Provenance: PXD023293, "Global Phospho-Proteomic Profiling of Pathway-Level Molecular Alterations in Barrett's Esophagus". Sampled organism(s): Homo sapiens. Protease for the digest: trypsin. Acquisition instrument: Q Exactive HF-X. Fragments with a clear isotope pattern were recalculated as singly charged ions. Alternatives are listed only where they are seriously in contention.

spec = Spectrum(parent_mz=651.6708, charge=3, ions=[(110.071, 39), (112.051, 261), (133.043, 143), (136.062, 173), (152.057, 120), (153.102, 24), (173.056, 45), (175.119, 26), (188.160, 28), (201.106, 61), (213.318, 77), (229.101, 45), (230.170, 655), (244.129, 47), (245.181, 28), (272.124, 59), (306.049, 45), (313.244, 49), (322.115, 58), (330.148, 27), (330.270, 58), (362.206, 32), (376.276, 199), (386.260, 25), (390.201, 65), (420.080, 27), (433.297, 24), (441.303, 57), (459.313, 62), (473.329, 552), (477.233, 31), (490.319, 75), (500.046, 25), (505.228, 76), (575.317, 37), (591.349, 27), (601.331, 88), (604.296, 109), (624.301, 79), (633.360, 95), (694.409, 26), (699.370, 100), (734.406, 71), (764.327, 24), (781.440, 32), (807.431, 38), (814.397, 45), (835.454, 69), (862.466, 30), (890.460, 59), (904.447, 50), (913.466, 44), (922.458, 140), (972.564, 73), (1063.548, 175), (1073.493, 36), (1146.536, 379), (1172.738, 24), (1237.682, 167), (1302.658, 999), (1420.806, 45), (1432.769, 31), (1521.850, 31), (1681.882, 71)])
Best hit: DGVC[Carbamidomethyl]TK[TMT6plex]PMTTC[Carbamidomethyl]PK[TMT6plex], 0.99
Precursor error: -1.5 ppm
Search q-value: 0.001
Source protein: Mucin-5AC (MUC5AC, P98088)
Protein positions: 694-706
Organism: Homo sapiens
Precursor neutral mass: 1951.991 Da
Explained peaks: 376.276 y1 | 473.329 y2 | 633.360 y3 | 734.406 y4 | 835.454 y5 | 1063.548 y7 | 1420.806 y8 | 1521.850 y9 | 1681.882 y10 | 173.056 b2 | 272.124 b3 | 890.460 b6 | 244.129 a3 | 862.466 a6 | 330.148 internal PMT | 133.043 imm C(cam) | 230.170 whole tag